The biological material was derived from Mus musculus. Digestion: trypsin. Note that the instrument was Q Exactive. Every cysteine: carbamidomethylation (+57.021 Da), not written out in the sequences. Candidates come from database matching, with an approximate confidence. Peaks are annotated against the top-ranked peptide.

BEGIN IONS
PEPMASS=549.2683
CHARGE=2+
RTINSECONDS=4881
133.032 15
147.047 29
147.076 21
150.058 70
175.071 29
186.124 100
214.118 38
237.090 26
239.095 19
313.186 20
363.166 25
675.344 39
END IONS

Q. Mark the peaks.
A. y1+ = 150.058, y2+ = 237.090, b2+ = 214.118, b3+ = 313.186, b6+ = 675.344, a2+ = 186.124, int(SS-CO) = 147.076, int(SS) = 175.071, int(SQF) = 363.166

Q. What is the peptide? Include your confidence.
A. NVVSQFVSSM (0.99)